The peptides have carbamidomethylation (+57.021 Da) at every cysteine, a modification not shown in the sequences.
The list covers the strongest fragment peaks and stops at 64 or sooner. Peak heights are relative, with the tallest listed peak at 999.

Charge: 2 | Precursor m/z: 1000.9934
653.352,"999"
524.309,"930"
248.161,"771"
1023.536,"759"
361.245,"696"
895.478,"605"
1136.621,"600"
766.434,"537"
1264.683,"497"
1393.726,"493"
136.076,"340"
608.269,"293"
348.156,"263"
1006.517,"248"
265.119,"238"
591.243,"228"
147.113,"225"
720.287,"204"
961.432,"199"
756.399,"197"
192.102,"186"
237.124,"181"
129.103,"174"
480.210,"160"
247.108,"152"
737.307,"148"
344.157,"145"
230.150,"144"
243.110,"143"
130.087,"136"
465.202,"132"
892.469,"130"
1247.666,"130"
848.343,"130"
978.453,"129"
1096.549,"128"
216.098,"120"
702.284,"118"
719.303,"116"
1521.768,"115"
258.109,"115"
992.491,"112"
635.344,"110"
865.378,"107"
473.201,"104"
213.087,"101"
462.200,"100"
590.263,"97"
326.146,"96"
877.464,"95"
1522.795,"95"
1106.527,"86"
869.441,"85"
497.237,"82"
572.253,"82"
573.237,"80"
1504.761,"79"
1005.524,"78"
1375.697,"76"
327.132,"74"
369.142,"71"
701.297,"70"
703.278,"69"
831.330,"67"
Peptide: YTTNQEQLQEIEYLTK
Confidence: 0.99
Formula: C88H137N21O32
Calculated monoisotopic mass: 1999.9739 Da
Precursor error: -0.8 ppm
Taxon: Homo sapiens
Residues the ladder does not order: Y1-T2, T3-N4
What each peak is: 129.103 = y1-H2O; 130.087 = y1-NH3; 136.076 = Imm-Y; 147.113 = y1; 216.098 = TN internal; 230.150 = y2-H2O; 237.124 = a2; 243.110 = NQ internal; 247.108 = b2-H2O; 248.161 = y2; 258.109 = QE internal; 265.119 = b2; 326.146 = TNQ-H2O internal; 344.157 = TNQ internal; 348.156 = b3-H2O; 361.245 = y3; 462.200 = b4-H2O; 473.201 = TNQE internal; 480.210 = b4; 524.309 = y4; 590.263 = b5-H2O; 591.243 = b5-NH3; 608.269 = b5; 635.344 = y5-H2O; 653.352 = y5; 719.303 = b6-H2O; 720.287 = b6-NH3; 737.307 = b6; 766.434 = y6; 848.343 = b7-NH3; 865.378 = b7; 877.464 = y7-H2O; 895.478 = y7; 961.432 = b8-NH3; 978.453 = b8; 992.491 = p-NH3^2; 1005.524 = y8-H2O; 1006.517 = y8-NH3; 1023.536 = y8; 1136.621 = y9; 1264.683 = y10; 1393.726 = y11; 1504.761 = y12-NH3

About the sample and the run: The analysed material came from Homo sapiens. Precursor fragmentation: HCD.